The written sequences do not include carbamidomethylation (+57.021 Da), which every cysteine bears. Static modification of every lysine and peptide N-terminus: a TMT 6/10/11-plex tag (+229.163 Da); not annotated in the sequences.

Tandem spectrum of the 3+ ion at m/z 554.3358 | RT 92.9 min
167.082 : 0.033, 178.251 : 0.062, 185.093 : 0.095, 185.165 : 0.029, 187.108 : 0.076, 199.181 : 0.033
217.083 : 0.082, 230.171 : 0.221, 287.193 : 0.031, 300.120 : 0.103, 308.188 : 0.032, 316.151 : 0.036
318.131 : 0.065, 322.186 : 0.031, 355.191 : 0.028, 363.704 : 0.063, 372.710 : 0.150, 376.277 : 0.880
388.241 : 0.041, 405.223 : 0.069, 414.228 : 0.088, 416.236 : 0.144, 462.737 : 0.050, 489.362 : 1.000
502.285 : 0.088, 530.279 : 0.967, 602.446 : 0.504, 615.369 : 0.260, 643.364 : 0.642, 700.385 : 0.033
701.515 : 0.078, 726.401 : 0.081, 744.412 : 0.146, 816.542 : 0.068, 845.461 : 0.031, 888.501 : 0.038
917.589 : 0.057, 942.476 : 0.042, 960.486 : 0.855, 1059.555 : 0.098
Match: GENITTDVLLK [0.99]
Mods: only the fixed ones; Theoretical neutral mass: 1659.9813 Da; From protein: Transcriptional regulator, XRE family (Dhaf_0636, B8FV55); Residues: 39-49; Precursor neutral mass: 1659.986 Da
Peak labels: 217.083 is int. TD, 230.171 is intact tag, 287.193 is b1, 300.120 is int. TTD-H2O, 316.151 is int. TDV, 318.131 is int. TTD, 376.277 is y1, 388.241 is a2, 416.236 is b2, 489.362 is y2, 502.285 is a3, 530.279 is b3, 602.446 is y3, 615.369 is a4, 643.364 is b4, 701.515 is y4, 726.401 is b5-H2O, 744.412 is b5, 816.542 is y5, 845.461 is b6, 917.589 is y6, 942.476 is b7-H2O, 960.486 is b7, 1059.555 is b8

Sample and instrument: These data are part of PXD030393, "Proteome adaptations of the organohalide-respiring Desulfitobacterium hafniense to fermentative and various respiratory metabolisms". This one is from Desulfitobacterium hafniense DCB-2. Conditions of this sample: strain: DCB-2; material: cells; extract: OFF-Gel peptide fraction; fraction: 01. Protease: trypsin. Data were collected with HCD fragmentation on Orbitrap Fusion Lumos.